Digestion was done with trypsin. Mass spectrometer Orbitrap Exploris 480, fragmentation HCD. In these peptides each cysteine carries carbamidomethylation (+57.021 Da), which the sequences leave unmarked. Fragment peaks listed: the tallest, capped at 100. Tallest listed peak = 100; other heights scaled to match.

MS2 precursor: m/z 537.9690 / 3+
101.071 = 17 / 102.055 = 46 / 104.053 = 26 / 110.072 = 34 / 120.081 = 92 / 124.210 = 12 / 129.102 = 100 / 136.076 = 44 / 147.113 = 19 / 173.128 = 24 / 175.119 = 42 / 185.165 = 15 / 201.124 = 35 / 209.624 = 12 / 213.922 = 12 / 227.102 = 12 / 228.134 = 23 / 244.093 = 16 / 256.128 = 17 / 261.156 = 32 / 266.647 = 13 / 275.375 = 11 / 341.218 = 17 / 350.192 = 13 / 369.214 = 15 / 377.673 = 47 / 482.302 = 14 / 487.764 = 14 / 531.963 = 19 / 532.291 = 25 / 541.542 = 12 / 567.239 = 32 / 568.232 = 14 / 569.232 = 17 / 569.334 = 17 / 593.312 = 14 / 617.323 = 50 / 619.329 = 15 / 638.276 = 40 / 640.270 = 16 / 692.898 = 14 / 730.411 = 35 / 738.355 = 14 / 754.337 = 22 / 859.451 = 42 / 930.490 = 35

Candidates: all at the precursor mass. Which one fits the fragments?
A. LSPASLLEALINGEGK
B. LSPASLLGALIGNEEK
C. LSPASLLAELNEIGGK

(C)
Matched b and y fragment ions: 7 for A, 5 for B and 9 for C.

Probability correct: 99%
Annotation: 102.06 imm E; 129.10 y1-H2O; 147.11 y1; 173.13 a2; 201.12 b2; 228.13 IGG internal; 256.13 SPA internal; 261.16 y3; 341.22 a4; 369.21 b4; 531.96 p-H2O+++; 532.29 p-NH3+++; 569.33 b6; 617.32 y6; 730.41 y7; 859.45 y8; 930.49 y9